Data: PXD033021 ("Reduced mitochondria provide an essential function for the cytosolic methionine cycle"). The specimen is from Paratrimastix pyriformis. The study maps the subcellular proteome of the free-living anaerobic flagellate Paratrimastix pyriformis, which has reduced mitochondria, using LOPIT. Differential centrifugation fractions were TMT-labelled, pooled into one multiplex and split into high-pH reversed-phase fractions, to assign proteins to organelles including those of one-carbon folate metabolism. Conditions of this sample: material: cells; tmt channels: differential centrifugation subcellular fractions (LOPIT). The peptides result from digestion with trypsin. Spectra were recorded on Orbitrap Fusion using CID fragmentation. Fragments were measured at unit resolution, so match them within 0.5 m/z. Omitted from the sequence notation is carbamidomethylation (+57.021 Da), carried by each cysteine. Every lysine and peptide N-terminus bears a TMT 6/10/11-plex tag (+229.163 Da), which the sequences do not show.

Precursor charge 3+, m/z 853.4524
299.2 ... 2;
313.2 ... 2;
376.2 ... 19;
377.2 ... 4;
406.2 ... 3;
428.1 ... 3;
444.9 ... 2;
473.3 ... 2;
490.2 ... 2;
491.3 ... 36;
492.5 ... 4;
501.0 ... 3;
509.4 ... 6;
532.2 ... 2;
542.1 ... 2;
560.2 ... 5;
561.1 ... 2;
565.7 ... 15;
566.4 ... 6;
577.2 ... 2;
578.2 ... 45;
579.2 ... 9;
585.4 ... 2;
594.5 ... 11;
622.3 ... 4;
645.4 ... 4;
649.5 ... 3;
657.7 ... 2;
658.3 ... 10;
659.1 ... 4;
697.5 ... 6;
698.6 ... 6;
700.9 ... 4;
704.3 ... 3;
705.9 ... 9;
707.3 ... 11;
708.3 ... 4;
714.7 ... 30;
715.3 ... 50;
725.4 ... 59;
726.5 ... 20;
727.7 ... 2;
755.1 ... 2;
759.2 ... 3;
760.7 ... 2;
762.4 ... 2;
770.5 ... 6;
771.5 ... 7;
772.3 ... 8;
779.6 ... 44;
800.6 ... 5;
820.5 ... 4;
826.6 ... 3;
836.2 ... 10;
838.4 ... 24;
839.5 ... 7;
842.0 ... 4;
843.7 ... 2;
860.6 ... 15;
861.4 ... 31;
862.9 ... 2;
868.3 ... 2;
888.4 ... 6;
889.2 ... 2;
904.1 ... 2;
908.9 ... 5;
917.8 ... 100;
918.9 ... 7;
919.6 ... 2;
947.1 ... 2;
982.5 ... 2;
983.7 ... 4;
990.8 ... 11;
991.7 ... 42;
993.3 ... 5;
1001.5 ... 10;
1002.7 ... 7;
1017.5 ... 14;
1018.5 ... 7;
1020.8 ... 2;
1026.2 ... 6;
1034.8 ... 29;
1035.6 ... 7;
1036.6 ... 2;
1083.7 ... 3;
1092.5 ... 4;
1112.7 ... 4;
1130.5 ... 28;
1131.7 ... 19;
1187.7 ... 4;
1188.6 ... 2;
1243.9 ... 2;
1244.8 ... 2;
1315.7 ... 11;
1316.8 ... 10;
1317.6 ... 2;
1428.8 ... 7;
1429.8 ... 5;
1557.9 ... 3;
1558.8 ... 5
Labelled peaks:
917.8,b14++
725.4,y4+
578.2,y3+
779.6,b12++
491.3,y2+
861.4,b13++
714.7,y10++ or b11++
1034.8,b16++
1130.5,y7+ or b8+
838.4,y5+
726.5,y4+ iso1
376.2,y1+
565.7,y7++ or b8++
1017.5,b7+
594.5,b9++
990.8,b15++
1315.7,b10+
707.3,y4-H2O+
1001.5,y6+
836.2,y12++
658.3,b10++
1316.8,b10+ iso1
579.2,y3+ iso1
705.9,b11-H2O++ or y10-H2O++
1002.7,y6+ iso1
1018.5,b7+ iso1
839.5,y5+ iso1
771.5,y11++
888.4,b6+
560.2,y3-H2O+
820.5,y5-H2O+
377.2,y1+ iso1
645.4,b4+
492.5,y2+ iso1
1187.7,b9+
622.3,y8++
1557.9,b12+
889.2,b6+ iso1
473.3,y2-H2O+
561.1,y3-H2O+ iso1
1188.6,b9+ iso1
532.2,b3+
ID: TSNLNEELGQIEYIFSDK (almost certain)
PTMs: only the fixed ones
Monoisotopic mass: 2557.3317 Da
Cleavages seen: 12 of 17
Protein match: Phospholipid-transporting ATPase (PAPYR_5284, A0ABQ8UPZ3)
Location: 423-440
Neutral mass: 2557.335 Da
Residues whose order the peaks leave open: T1-N3, N5-E6, L8-G9, I11-E12